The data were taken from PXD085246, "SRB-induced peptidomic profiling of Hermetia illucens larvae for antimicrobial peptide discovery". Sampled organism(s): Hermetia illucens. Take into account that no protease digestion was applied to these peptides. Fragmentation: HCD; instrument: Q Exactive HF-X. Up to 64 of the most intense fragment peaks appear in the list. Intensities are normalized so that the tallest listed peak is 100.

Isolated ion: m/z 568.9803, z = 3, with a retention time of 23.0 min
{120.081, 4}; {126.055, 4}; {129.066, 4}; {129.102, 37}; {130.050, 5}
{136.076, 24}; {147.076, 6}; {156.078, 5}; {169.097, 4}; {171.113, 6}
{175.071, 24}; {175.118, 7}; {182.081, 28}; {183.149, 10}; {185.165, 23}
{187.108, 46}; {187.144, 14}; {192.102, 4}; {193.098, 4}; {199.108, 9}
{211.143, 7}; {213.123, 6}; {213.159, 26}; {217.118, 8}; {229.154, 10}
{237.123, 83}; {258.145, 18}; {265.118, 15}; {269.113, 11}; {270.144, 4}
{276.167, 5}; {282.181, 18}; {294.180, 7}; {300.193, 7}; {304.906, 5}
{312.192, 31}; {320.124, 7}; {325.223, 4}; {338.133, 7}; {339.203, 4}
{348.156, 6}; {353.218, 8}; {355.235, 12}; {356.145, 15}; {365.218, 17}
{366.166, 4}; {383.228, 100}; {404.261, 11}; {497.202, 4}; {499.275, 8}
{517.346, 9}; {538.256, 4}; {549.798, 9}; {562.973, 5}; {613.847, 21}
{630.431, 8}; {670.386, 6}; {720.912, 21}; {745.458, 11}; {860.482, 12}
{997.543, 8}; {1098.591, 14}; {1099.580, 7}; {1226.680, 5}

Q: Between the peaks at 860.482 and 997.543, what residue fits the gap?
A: Gap 137.061: histidine (H), residue mass 137.059.

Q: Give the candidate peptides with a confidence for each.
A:
- TYTIKTHDDLIKTR	confident, 99%

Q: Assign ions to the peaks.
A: 175.118: y1 +R | 276.167: y2 +T | 404.261: y3 +K | 517.346: y4 +I | 630.431: y5 +L | 745.458: y6 +D | 860.482: y7 +D | 997.543: y8 +H | 499.275: y8++ | 1098.591: y9 +T | 549.798: y9++ | 1226.680: y10 +K | 613.847: y10++ | 670.386: y11++ +I | 720.912: y12++ +T | 265.118: b2 +TY | 366.166: b3 +T | 538.256: b9++ | 348.156: b3-H2O | 237.123: a2 | 562.973: prec-H2O+++ | 136.076: imm Y

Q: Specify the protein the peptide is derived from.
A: Uncharacterized protein (HERILL_LOCUS7928, A0A7R8UQA8), residues 16 to 29.

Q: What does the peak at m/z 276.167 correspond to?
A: The peak at m/z 276.167 is y2: the last 2 residues (TR), charge 1+.

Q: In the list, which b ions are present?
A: b2, b3 and b9.